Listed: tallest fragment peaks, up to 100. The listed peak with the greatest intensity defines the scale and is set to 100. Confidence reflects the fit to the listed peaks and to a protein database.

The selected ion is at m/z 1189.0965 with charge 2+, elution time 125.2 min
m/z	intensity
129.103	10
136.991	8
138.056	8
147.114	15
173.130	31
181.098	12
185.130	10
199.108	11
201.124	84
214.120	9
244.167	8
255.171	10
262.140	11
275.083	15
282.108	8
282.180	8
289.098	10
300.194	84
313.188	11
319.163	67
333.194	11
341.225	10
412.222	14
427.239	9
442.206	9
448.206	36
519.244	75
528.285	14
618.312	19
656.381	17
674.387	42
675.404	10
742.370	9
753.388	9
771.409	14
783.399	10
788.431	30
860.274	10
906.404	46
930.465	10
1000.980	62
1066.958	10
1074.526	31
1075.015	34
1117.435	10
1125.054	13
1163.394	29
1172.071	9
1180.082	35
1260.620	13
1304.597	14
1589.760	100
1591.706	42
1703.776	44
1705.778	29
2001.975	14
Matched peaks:
mz,ion
147.114,y1
262.140,y2
319.163,y3
448.206,y4
519.244,y5
618.312,y6
906.404,y8
1589.760,y15
1703.776,y16
1000.980,y19++
1074.526,y20++
1125.054,y21++
674.387,b6
788.431,b7
129.103,y1-H2O
656.381,b6-H2O
771.409,b7-NH3
1180.082,parent-H2O++
173.130,internal TV-CO
181.098,internal PT-H2O
199.108,internal PT
201.124,internal TV
214.120,internal VN
289.098,internal C(cam)Q
412.222,internal PTVN
Candidate: KTFPTVNPSTGEVIC(cam)QVAEGDK - very high
PTMs: carbamidomethylation on C15 | Precursor mass error: +6.4 ppm | Matched intensity: 63% | From protein: Aldehyde dehydrogenase, mitochondrial (ALDH2, P05091) | Organism: Homo sapiens | Observed mass: 2376.178 Da | Order not shown by the fragments: P4-V6, P8-I14, C15-Q16

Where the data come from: The specimen is from Homo sapiens. Sample conditions: method: Q Exactive, LC-MS/MS. Digestion protease: trypsin. For these spectra the fragmentation method was HCD.